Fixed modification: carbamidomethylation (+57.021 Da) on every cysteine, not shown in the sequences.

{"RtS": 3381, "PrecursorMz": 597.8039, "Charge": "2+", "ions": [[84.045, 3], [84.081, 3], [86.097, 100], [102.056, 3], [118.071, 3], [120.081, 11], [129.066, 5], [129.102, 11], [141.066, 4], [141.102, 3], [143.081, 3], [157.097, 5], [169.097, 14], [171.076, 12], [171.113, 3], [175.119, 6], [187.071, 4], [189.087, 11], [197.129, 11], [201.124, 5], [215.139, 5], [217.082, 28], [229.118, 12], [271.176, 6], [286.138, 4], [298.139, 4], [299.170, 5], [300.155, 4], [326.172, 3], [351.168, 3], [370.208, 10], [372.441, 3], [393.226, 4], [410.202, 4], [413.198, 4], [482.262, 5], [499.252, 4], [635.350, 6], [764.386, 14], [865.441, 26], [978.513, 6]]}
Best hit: TDITELEAFR, 0.99
Modifications: none; Formula: C52H83N13O19; Monoisotopic mass: 1193.5928 Da; Explained intensity: 67%; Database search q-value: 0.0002; Source protein: Dihydrolipoyllysine-residue acetyltransferase component of pyruvate dehydrogenase complex (aceF, P06959); Protein's organism: Escherichia coli; Neutral mass: 1193.593 Da; Residues whose order the peaks leave open: T1-D2, L6-E7, A8-F9
Peak assignments: imm(E-18) (84.05); imm(L/I) (86.10); imm(E) (102.06); imm(F) (120.08); y1 (175.12); a2 (189.09); internal IT-18 (197.13); internal DI-28 (201.12); internal IT (215.14); b2 (217.08); internal DI (229.12); y3 (393.23); b4-18 (413.20); y5 (635.35); y6 (764.39); y7 (865.44); y8 (978.51)

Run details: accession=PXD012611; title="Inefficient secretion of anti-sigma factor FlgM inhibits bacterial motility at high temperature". Derived from Escherichia coli. Conditions of this sample: run type: fraction series; material: cells; pool: peptides of all growth temperatures (37°C and 42°C); extract: high pH reversed-phase peptide fraction. Proteins were cut into peptides with trypsin. Spectra from Q Exactive.